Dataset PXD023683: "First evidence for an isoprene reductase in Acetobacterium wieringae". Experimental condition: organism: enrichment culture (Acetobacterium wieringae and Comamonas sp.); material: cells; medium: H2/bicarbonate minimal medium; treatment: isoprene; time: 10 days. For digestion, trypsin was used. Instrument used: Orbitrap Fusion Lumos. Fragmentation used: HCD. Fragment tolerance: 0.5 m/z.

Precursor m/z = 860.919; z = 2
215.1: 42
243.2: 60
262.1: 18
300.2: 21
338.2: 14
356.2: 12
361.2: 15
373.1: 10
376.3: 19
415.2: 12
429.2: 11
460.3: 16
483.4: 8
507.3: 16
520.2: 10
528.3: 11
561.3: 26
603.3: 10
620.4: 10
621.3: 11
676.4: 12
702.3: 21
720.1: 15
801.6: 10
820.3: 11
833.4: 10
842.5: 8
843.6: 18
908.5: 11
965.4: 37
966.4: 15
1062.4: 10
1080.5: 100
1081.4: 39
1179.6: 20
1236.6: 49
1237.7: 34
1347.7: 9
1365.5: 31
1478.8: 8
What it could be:
1. EIIEGVN(deam)GTMDTVVDK | high
Modifications: deamidation on N7 | Formula: C72H121N17O29S | Matched intensity: 72% | Backbone bonds with an ion: 12 of 15 | Order taken from the database: E1-I2, T9-M10, D15-K16
What each peak is: 1080.5 = y10; 243.2 = b2; 1236.6 = y12; 215.1 = a2; 1081.4 = y10 iso1; 965.4 = y9; 1237.7 = y12 iso1; 1365.5 = y13; 561.3 = y5; 1179.6 = y11; 262.1 = y2; 460.3 = y4; 361.2 = y3; 966.4 = y9 iso1; 338.2 = b3-H2O; 356.2 = b3; 676.4 = y6; 908.5 = y8; 1062.4 = y10-H2O; 1347.7 = y13-H2O; 1478.8 = y14; 483.4 = y9 2+